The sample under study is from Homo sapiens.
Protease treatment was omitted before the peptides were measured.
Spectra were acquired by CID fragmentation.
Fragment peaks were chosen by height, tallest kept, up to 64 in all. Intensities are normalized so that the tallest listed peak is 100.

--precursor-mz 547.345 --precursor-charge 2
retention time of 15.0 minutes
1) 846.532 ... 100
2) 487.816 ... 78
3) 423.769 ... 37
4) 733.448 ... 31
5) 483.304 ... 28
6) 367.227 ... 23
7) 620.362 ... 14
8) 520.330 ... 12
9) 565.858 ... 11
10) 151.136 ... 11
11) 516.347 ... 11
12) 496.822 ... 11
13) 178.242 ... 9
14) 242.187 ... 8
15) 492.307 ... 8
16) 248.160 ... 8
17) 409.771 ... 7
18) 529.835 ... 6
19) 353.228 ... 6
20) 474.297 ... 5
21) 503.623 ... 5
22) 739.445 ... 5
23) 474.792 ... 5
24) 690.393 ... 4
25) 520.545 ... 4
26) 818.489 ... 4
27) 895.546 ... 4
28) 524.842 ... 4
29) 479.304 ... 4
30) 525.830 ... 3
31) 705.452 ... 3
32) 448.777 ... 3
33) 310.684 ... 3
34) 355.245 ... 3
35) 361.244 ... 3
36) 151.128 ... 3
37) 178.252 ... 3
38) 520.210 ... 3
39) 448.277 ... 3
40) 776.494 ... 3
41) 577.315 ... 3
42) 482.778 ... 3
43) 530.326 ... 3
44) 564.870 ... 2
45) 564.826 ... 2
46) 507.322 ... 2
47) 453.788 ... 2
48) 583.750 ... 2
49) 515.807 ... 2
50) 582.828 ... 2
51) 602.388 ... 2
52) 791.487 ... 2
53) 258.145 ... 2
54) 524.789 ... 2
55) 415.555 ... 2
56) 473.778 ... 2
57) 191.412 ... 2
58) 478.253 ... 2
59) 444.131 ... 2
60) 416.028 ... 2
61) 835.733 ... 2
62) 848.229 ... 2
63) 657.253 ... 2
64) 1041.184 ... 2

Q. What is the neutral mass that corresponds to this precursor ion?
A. Taking the proton mass 1.00728 off the m/z and then multiplying by 2 gives 1092.675 Da.

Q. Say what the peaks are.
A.
  242.187 internal-LK
  248.160 y(2)
  310.684 b(5)++
  355.245 b(3)
  361.244 y(3)
  367.227 b(6)++
  423.769 b(7)++
  448.277 y(7)++
  474.297 b(4)-H2O
  479.304 b(8)-NH3++
  487.816 b(8)++
  492.307 b(4)
  602.388 y(5)
  620.362 b(5)
  705.452 a(6)
  733.448 b(6)
  739.445 y(6)
  846.532 b(7)
  895.546 y(7)

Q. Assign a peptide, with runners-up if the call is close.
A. VVRHQLLKT (99%)

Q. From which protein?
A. Cytochrome c oxidase subunit 7C, mitochondrial (COX7C, P15954), residues 55 to 63.